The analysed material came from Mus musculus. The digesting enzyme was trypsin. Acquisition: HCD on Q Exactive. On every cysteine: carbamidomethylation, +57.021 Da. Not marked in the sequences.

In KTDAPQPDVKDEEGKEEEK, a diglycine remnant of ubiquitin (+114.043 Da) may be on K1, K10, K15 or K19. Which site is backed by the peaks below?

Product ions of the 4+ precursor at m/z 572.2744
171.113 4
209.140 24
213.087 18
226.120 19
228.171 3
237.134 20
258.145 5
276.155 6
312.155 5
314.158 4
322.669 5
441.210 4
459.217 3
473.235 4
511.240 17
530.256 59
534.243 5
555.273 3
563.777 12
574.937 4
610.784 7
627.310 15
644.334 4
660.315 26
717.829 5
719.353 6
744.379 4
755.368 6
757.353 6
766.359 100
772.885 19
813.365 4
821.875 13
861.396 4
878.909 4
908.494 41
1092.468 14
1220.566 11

What is seen for b4 at 530.256, y11^2 at 660.315 and y13^2 at 766.359 fits K1 and does not fit K10. What is seen for b4 at 530.256, y11^2 at 660.315 and y13^2 at 766.359 fits K1 and does not fit K15. The evidence from b4 at 530.256, y11^2 at 660.315 and y13^2 at 766.359 fits K1 and not K19. The modification is on K1: K[GG]TDAPQPDVKDEEGKEEEK.

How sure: 99%
What each peak is:
- y13^2, 766.359
- b4, 530.256
- y11^2, 660.315
- PQ internal, 226.120
- PD internal, 213.087
- y13^3, 511.240
- b5, 627.310
- y9, 1092.468
- y14-17^2, 821.875
- y10, 1220.566
- y10^2, 610.784
- y13-18^2, 757.353
- b6, 755.368
- y6, 719.353
- y2, 276.155
- PDV internal, 312.155
- y4, 534.243
- y2-18, 258.145
- y12^2, 717.829
- y5-18^2, 322.669
- y5-18, 644.334
- b5^2, 314.158
- y15^2, 878.909
- b3-18, 441.210
- b3, 459.217
- PDVKD internal, 555.273
- VK internal, 228.171